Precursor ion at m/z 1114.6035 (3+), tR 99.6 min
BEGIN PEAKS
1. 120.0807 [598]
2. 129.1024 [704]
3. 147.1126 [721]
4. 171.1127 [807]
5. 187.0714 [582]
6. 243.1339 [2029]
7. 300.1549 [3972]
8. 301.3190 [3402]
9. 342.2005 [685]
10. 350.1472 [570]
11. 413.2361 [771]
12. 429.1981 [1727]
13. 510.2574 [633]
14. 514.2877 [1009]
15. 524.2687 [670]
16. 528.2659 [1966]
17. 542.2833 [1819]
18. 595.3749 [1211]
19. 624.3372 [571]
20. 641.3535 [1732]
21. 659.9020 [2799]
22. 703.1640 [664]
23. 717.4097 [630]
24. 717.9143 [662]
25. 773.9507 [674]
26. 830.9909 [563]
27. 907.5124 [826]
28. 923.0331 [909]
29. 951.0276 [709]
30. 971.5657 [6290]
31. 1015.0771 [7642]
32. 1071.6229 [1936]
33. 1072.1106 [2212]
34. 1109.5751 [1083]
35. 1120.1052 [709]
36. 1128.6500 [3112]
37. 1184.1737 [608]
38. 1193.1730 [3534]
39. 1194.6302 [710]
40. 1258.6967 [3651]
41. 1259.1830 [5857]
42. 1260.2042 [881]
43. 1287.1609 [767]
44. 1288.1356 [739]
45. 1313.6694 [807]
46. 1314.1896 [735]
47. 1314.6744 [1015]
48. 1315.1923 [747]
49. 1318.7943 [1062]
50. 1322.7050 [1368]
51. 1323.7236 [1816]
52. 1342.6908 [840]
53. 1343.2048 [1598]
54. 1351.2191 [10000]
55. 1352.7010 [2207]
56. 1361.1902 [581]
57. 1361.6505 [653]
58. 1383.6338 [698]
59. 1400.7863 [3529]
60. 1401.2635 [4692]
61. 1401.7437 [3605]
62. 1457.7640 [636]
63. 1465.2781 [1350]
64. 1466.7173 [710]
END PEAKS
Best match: IGELEVGQMENISPGQIIDEPIRPVNIPRK
Probability correct: 99%
Other possibilities: none
Modifications: none | Molecular formula: C146H245N41O46S | Calculated mass: 3340.7813 Da | Matched intensity: 63% | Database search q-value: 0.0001 | Source protein: Unconventional myosin-Va (Myo5a, Q99104) | Location: 1438-1467 | Organism: Mus musculus | Neutral mass: 3340.789 Da | Residues the ladder does not order: I1-G2, G15-I17, P21-R29
Assigned peaks: 1351.2191 [y24++]; 1015.0771 [y18++]; 971.5657 [y17++]; 300.1549 [b3]; 1258.6967 [y22++]; 1193.1730 [y21++]; 1400.7863 [y25++]; 1128.6500 [y20++]; 659.9020 [y11++]; 243.1339 [EL internal]; 1071.6229 [y19++]; 542.2833 [b5]; 641.3535 [b6]; 429.1981 [GELE internal]; 1322.7050 [y23++]; 1465.2781 [y26++]; 595.3749 [y10++]; 1318.7943 [y11]; 514.2877 [a5]; 923.0331 [y16++]; 1342.6908 [y24-NH3++]; 171.1127 [b2]; 413.2361 [b4]; 1314.1896 [y23-NH3++]; 147.1126 [y1]; 129.1024 [y1-H2O]; 1383.6338 [b13-NH3]; 342.2005 [LEV internal]; 773.9507 [y13++]; 524.2687 [b5-H2O]; 717.9143 [y12++ 13C]; 717.4097 [y12++]; 1184.1737 [y21-H2O++]; 187.0714 [GE internal]; 624.3372 [PGQIID internal]

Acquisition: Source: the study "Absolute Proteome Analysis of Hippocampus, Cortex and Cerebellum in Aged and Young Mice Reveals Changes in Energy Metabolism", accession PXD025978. In terms of species, the sample is from Mus musculus. The sample: strain: C57BL/10J; extract: SDS lysate, MED FASP LysC and trypsin digest. enzyme=trypsin. Peptides were fragmented with HCD and the spectra were recorded on Q Exactive HF.